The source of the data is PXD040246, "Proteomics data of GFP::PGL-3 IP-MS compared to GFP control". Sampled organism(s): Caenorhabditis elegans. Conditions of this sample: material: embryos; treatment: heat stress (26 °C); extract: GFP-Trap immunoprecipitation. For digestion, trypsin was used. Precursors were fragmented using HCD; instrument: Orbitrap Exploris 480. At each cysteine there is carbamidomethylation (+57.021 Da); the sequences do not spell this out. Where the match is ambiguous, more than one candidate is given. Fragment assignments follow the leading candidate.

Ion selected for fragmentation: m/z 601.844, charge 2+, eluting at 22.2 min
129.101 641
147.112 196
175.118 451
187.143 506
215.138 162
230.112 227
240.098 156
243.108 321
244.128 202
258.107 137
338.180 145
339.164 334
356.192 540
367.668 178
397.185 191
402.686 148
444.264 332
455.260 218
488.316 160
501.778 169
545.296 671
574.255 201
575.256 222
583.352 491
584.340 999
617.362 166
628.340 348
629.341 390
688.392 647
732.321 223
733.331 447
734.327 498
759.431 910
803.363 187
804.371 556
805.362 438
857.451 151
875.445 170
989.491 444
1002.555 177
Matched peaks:
* 175.12 = y1
* 488.32 = y4
* 617.36 = y5
* 688.39 = y6
* 759.43 = y7
* 444.26 = y8²⁺
* 1002.56 = y9
* 501.78 = y9²⁺
* 545.30 = y10²⁺
Peptide call: ISDKAAETLVR
Match probability: 90%
Modifications: none
Molecular formula: C51H91N15O18
Theoretical neutral mass: 1201.6667 Da
Matched intensity: 27%
Bonds covered: 8 of 10
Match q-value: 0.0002
Measured neutral mass: 1201.673 Da
Stretches of unproven order: T8-V10